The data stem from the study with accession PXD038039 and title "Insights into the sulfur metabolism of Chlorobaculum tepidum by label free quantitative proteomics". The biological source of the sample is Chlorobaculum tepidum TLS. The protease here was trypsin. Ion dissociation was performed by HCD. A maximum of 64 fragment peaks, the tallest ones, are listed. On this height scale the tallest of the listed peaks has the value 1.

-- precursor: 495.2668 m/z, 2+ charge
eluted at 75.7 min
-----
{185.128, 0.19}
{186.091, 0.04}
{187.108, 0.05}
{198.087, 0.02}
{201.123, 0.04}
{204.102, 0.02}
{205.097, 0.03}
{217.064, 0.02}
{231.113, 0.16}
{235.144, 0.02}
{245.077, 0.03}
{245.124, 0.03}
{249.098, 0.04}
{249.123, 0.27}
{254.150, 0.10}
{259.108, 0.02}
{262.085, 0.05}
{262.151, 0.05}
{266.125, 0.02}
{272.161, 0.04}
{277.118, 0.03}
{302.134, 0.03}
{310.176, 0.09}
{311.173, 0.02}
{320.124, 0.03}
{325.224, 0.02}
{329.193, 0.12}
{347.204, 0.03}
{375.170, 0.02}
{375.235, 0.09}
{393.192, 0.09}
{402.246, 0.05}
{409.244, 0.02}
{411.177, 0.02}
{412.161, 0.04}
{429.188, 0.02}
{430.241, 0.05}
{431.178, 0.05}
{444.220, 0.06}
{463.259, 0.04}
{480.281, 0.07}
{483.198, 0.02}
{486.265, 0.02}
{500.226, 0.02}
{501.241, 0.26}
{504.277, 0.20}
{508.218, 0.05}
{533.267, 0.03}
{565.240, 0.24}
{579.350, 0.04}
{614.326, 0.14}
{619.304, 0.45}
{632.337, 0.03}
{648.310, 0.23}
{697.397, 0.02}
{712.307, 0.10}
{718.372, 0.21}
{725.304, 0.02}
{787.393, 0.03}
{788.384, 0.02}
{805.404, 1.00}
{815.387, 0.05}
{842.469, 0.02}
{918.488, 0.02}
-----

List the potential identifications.
ALSVDEISR
Match probability: 99%

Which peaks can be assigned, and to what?
mz,ion
185.128,b2
187.108,internal-SV
201.123,internal-LS
245.077,internal-DE
245.124,y2-NH3
254.150,b3-H2O
262.151,y2
272.161,b3
302.134,internal-SVD
375.235,y3
431.178,internal-SVDE
486.265,y4-H2O
504.277,y4
619.304,y5
718.372,y6
787.393,y7-H2O
788.384,y7-NH3
805.404,y7
918.488,y8
Likely interfering peptide: QHYAQNYVAVYK [z=3] - b2 266.125, y2 310.176, y3 409.244, b3 429.188, y4 480.281, b4 500.226, y5 579.350